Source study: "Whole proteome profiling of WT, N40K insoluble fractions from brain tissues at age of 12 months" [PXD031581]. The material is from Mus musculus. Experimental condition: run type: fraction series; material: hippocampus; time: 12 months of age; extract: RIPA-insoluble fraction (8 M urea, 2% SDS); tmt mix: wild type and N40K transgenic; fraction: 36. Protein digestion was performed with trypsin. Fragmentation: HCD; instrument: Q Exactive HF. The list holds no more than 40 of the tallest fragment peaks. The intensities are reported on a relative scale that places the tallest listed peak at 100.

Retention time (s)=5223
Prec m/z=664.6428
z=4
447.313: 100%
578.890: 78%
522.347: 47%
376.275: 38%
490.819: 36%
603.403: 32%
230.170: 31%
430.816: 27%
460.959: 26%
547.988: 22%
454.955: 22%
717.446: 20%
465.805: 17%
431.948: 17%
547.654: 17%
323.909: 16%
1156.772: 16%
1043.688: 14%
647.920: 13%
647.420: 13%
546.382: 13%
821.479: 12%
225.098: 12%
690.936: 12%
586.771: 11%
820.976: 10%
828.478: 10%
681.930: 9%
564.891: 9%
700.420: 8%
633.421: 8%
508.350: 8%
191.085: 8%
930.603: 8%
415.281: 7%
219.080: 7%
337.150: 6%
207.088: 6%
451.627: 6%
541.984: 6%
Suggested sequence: (tmt)-K(tmt)LETLLHSMEVAQNGVAK(tmt)
Confidence in the match: 99%
Modified residues: a TMT 6/10/11-plex tag on the N-terminus, a TMT 6/10/11-plex tag on K1 and a TMT 6/10/11-plex tag on K18
Elemental formula: C109[13C]12H206N27[15N]3O33S
Theoretical neutral mass: 2654.5398 Da
Matched intensity: 80%
Cleavages seen: 12 of 17
Protein: Syntaphilin (Snph, Q80U23)
Protein positions: 176-193
Organism: Mus musculus
Observed mass: 2654.542 Da
Fragment assignments: {"int. SM-CO": 191.09, "int. HS-H2O": 207.09, "int. SM": 219.08, "int. HS": 225.10, "tag ion": 230.17, "y1": 376.28, "b3²⁺": 415.28, "b7³⁺": 431.95, "y2": 447.31, "b8³⁺": 460.96, "b4²⁺": 465.81, "b5²⁺": 522.35, "y3": 546.38, "b10³⁺": 547.65, "b10³⁺ iso1": 547.99, "b6²⁺": 578.89, "y4": 603.40, "b7²⁺": 647.42, "b7²⁺ iso1": 647.92, "b8-H2O²⁺": 681.93, "b8²⁺": 690.94, "y5-NH3": 700.42, "y5": 717.45, "b10²⁺": 820.98, "b10²⁺ iso1": 821.48, "y6-NH3": 828.48, "b4": 930.60, "b5": 1043.69, "b6": 1156.77}